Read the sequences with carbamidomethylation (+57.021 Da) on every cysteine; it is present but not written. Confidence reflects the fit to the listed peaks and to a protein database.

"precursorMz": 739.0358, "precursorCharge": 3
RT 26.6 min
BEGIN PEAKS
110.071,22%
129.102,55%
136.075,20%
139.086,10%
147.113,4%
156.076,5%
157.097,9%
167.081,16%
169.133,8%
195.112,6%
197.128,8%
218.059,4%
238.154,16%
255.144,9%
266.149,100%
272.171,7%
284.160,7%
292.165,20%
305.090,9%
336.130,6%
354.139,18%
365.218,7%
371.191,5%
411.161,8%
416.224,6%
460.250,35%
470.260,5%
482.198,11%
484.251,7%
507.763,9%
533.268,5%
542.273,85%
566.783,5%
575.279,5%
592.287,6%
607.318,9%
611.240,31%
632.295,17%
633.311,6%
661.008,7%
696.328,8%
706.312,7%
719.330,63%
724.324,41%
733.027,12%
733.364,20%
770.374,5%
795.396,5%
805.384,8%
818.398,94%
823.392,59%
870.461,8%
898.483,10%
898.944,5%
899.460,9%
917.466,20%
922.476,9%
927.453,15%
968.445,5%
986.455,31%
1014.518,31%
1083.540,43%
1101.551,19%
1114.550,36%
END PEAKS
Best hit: TDHGAEIVYKSPVVSGDTSPR [very strong]
Mods: none; Elemental formula: C95H151N27O34; Matched intensity: 80%; Bond coverage: 16 of 20; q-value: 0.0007; Protein match: Microtubule-associated protein tau (MAPT, P10636); Protein's organism: Homo sapiens; Neutral mass: 2214.086 Da; Order taken from the database: T1-H3, T18-S19, P20-R21
Matched peaks: 266.149: internal SPV-18; 818.398: y(8); 542.273: y(11)-18^2; 719.330: y(7); 823.392: b(8); 1083.540: y(11)-18; 724.324: b(7); 1114.550: b(10); 460.250: y(4); 986.455: b(9); 611.240: b(6); 1014.518: y(10); 110.071: imm(H); 917.466: y(9); 136.075: imm(Y); 292.165: internal YK; 733.364: parent-17^3; 1101.551: y(11); 354.139: b(3); 632.295: y(6); 733.027: parent-18^3; 482.198: b(5); 899.460: y(9)-18; 507.763: y(10)^2; 922.476: y(18)-18^2; 255.144: y(2)-17; 169.133: internal PV-28; 197.128: internal PV; 411.161: b(4); 805.384: b(8)-18; 696.328: a(7); 284.160: internal SPV; 272.171: y(2); 706.312: b(7)-18; 592.287: b(11)-18^2; 336.130: b(3)-18; 371.191: internal GAEI; 968.445: b(9)-18; 575.279: y(5); 795.396: a(8)

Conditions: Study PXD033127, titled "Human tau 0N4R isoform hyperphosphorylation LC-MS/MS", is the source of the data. The sample was sourced from Homo sapiens. Experimental condition: material: recombinant tau 0N4R protein; genotype: wild type tau; treatment: PKA then GSK-3beta phosphorylation. enzyme=trypsin. The peptides were measured on Q Exactive.